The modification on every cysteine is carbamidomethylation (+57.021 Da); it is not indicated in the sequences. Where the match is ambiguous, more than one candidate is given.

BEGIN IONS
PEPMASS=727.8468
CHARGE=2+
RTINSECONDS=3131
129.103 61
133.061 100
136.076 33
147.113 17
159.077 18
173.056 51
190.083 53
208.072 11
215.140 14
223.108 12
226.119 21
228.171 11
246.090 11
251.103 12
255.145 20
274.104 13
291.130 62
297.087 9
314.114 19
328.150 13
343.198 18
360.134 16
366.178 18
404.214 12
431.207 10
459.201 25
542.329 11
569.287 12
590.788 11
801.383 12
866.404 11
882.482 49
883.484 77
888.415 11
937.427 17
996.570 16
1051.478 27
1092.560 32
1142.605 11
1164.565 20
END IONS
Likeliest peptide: VKDPETMSYITGN
P(correct): 99%
Calculated monoisotopic mass: 1453.6759 Da
Precursor mass error: +2.2 ppm
Backbone bonds with an ion: 8 of 12
From protein: Putative lipoprotein (PBR_1938, D8DWB0)
Protein's organism: Segatella baroniae
Precursor neutral mass: 1453.679 Da
Termini: one end was not made by the enzyme
Stretches of unproven order: V1-K2, P4-M7
Marked peaks:
133.061	y1
136.076	imm. Y
159.077	int TG
173.056	y2-NH3
190.083	y2
215.140	int IT
223.108	int SY-CO
228.171	b2
251.103	int SY
274.104	y3-NH3
291.130	y3
328.150	int PET
343.198	b3
404.214	y4
801.383	b7
888.415	b8
1051.478	b9
1164.565	b10

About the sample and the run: Sample origin: Segatella baroniae B14. Sample conditions: strain: B14; material: cells; medium: M2-B. Cleavage enzyme: trypsin. Acquisition details: instrument Q Exactive HF, fragmentation HCD.